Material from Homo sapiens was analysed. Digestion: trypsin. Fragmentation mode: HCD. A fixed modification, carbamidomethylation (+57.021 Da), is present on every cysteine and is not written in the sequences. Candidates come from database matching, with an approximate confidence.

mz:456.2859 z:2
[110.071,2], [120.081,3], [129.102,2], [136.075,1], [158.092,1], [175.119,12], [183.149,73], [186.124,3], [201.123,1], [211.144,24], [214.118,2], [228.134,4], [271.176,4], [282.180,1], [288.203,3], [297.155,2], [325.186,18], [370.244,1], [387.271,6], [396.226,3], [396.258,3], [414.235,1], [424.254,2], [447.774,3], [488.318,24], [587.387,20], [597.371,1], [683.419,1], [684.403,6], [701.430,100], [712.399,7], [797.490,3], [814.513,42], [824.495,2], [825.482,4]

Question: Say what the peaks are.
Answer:
mz,ion
175.119,y1 +R
288.203,y2 +I
387.271,y3 +V
488.318,y4 +T
587.387,y5 +V
701.430,y6 +N
814.513,y7 +L
211.144,b2 +PL
325.186,b3 +N
424.254,b4 +V
158.092,y1-NH3
271.176,y2-NH3
370.244,y3-NH3
683.419,y6-H2O
684.403,y6-NH3
797.490,y7-NH3
183.149,a2
396.258,a4
447.774,precursor-NH3^2+
186.124,int(NV-CO)
201.123,int(VT)
214.118,int(NV)
228.134,int(LN)
414.235,int(NVTV)

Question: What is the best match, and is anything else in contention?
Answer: PLNVTVIR 0.99

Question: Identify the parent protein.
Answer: 26S proteasome non-ATPase regulatory subunit 9 (PSMD9, O00233), residues 187 to 194.